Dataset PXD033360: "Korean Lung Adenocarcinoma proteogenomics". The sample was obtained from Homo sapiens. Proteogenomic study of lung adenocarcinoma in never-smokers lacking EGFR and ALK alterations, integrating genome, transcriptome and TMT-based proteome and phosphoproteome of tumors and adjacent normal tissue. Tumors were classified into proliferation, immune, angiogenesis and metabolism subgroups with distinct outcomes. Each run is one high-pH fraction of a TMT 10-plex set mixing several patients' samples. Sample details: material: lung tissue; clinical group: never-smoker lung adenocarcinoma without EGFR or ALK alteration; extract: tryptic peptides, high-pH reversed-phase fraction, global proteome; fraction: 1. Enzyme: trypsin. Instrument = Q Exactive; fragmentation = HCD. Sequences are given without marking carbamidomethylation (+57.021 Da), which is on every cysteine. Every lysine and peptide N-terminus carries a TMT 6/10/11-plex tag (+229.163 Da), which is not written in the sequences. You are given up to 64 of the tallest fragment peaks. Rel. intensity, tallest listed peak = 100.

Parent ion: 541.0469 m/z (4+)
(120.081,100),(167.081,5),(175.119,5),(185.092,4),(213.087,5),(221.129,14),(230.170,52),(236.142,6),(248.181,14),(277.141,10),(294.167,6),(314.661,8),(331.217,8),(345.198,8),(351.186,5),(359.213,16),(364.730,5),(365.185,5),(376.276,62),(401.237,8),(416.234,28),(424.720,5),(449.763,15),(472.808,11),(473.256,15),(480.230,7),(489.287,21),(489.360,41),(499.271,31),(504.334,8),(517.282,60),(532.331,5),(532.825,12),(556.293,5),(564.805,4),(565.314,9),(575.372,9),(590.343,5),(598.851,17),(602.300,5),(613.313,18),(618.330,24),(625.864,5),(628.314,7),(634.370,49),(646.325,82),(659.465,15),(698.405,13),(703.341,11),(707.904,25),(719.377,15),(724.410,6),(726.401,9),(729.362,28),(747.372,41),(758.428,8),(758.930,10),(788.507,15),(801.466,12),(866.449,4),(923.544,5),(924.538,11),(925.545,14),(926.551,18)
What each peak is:
y(1) +K	376.276
y(2) +L	489.360
y(4) +GI	659.465
y(5) +E	788.507
y(6)^2 +R	472.808
y(8)^2 +DH	598.851
y(9)^2 +A	634.370
y(10)^2 +F	707.904
y(11)^2 +T	758.428
b(1) +E	359.213
b(2) +G	416.234
b(3) +T	517.282
b(4) +E	646.325
b(5) +T	747.372
y(7)-18^2	532.331
y(7)-17^2	532.825
y(8)-17^2	590.343
b(3)-18	499.271
b(4)-18	628.314
b(5)-18	729.362
a(1)	331.217
a(3)	489.287
a(4)	618.330
a(5)	719.377
int HR	294.167
int ADHR	480.230
F immonium	120.081
cleaved tag	230.170
y(11)^2 13C	758.930
Leading candidate: EGTETFADHREGILK
Conf.: high
Mods: only the fixed ones
Explained intensity: 73%
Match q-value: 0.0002
Protein match: Talin-1 (TLN1, Q9Y490)
Observed mass: 2160.158 Da
Order not shown by the fragments: D8-H9, G12-I13
Probably mixed in: DPNGLPPEAQK, charge 3, m/z 541.98; its peaks: y(2) 504.334, b(3) 556.293, y(3) 575.372, b(4) 613.313, b(5) 726.401, y(5) 801.466